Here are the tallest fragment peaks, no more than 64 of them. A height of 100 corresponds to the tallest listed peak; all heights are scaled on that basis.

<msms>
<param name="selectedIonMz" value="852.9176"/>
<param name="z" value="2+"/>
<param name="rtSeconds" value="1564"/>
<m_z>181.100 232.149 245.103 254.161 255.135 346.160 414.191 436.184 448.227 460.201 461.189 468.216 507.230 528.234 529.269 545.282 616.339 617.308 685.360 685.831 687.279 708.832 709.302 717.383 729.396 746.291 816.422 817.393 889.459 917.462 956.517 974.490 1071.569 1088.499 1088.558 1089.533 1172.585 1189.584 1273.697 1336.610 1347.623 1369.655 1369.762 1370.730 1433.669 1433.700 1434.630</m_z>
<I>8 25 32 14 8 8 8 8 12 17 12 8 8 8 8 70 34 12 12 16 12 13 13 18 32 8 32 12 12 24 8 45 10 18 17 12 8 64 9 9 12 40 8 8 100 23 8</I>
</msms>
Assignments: 232.15 y2, 254.16 b3-18, 448.23 y4, 528.23 y5-17, 545.28 y5, 617.31 b6, 708.83 y14-17^2+, 729.40 y7, 816.42 y8, 917.46 y9, 956.52 y10-18, 974.49 y10, 1088.56 y11, 1089.53 b11, 1172.59 y12-17, 1189.58 y12, 1336.61 y13, 1433.67 y14
Proposed peptide: GTIPM[Oxidation]TNGTSIAPSEGR, probability 0.99
Mods: oxidation on M5
Formula: C69H117N21O27S
Matched intensity: 56%
Cleavages seen: 12 of 16
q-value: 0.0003
Neutral mass: 1703.821 Da
Residues the ladder does not order: G1-I3, S14-E15, G16-R17

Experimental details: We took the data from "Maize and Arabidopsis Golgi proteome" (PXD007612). Species listed for the study: Arabidopsis thaliana and Zea mays. Sucrose-gradient flotation centrifugation of membranes, optional free-flow electrophoresis fractionation, acetone precipitation, overnight trypsin digestion; nanoLC on C18 ChromXP trap and analytical columns (120 min) coupled to a TripleTOF 5600 plus. Digestion of the proteins employed trypsin. Data acquired on TripleTOF 5600.